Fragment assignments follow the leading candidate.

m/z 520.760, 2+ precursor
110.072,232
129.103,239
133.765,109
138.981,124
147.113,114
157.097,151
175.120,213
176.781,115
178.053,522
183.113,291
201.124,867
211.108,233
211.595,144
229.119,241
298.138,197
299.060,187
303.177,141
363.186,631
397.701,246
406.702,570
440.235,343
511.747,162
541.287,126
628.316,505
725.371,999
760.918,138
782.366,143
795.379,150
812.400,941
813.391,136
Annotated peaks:
mz,ion
175.120,y1
303.177,y2
440.235,y3
541.287,y4
628.316,y5
725.371,y6
363.186,y6^2
812.400,y7
406.702,y7^2
229.119,b2
795.379,y7-NH3
397.701,y7-H2O^2
211.108,b2-H2O
298.138,b3-H2O
201.124,a2
511.747,prec-H2O^2
110.072,imm(H)
Sequence: EVSPSTHQR (confidence 0.99)
PTMs: none | Calculated monoisotopic mass: 1039.5047 Da | Bonds covered: 7 of 8 | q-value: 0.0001

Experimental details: The proteins had been digested by trypsin. Tandem mass spectra were obtained on Q Exactive by means of HCD fragmentation.